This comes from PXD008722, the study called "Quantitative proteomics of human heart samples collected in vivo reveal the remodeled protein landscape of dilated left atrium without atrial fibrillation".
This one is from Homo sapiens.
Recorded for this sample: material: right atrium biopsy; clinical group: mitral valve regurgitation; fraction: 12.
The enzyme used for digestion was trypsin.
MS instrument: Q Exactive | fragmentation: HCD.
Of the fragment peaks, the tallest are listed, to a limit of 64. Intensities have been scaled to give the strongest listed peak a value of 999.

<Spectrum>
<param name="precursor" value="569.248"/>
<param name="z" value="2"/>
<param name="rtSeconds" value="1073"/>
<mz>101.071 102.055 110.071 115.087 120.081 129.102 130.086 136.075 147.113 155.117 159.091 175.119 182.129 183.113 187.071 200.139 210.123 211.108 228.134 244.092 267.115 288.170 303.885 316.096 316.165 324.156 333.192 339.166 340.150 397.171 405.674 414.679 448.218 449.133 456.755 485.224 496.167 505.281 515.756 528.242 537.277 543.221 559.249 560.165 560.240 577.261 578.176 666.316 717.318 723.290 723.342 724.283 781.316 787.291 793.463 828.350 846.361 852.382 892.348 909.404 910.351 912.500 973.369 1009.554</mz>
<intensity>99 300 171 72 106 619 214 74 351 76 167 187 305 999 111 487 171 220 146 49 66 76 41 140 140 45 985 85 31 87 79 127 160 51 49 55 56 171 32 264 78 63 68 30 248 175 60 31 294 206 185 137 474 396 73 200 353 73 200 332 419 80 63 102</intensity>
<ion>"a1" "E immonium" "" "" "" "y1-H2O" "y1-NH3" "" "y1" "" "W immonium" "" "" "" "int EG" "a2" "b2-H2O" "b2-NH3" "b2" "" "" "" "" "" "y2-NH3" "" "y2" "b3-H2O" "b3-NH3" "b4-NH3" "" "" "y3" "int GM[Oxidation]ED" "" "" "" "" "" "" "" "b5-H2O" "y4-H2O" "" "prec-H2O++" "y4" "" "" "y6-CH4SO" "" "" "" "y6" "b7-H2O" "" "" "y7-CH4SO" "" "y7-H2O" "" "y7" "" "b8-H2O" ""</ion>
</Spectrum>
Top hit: QVEGM[Oxidation]EDWK (99%)
PTMs: oxidation on M5 | Formula: C48H72N12O18S | Theoretical neutral mass: 1136.4808 Da | Explained intensity: 60% | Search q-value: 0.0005 | Protein match: Zinc-alpha-2-glycoprotein (AZGP1, P25311) | Location: 76-84 | Protein's organism: Homo sapiens | Stretches of unproven order: Q1-V2, G4-M5
Apparently also in the isolation window: GGLGEGEYAQR (2+, m/z 568.77): y1 at 175.119, y4 at 537.277, y5 at 666.316, y6 at 723.342, y7 at 852.382, y8 at 909.404